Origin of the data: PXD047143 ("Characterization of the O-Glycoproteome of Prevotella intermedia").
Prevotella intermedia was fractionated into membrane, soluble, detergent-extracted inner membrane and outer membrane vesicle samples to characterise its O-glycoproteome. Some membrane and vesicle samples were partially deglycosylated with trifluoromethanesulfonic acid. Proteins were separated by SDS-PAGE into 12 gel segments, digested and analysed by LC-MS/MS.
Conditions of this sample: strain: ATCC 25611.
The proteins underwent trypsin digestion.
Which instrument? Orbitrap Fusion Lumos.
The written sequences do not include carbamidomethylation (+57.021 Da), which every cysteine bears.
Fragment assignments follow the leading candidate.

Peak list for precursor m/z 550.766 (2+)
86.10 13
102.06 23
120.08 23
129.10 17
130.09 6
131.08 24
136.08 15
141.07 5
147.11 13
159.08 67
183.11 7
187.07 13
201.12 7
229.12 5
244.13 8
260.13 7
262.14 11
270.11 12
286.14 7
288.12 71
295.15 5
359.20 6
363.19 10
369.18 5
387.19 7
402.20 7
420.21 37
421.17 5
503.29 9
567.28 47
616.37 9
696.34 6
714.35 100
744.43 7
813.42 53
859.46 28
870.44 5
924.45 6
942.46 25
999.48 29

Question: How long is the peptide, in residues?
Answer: It contains 10 residues.

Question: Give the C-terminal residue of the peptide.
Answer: Residue: lysine (K).

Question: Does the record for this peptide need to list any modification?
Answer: The answer is no.

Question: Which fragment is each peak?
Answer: [(102.06, "imm. E"), (120.08, "imm. F"), (129.10, "y1-H2O"), (130.09, "y1-NH3"), (131.08, "a2"), (141.07, "b2-H2O"), (147.11, "y1"), (159.08, "b2"), (187.07, "int(GE)"), (201.12, "int(EV-CO)"), (229.12, "int(EV)"), (244.13, "y2-H2O"), (260.13, "a3"), (262.14, "y2"), (270.11, "b3-H2O"), (286.14, "int(GEV)"), (288.12, "b3"), (295.15, "int(FF)"), (359.20, "a4"), (363.19, "y3"), (369.18, "b4-H2O"), (387.19, "b4"), (402.20, "y4-H2O"), (420.21, "y4"), (421.17, "int(FGTD)"), (567.28, "y5"), (696.34, "y6-H2O"), (714.35, "y6"), (813.42, "y7"), (924.45, "y8-H2O"), (942.46, "y8"), (999.48, "y9")]

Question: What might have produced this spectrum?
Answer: TGEVFFGTDK, 99%

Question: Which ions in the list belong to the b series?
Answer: b2, b3 and b4.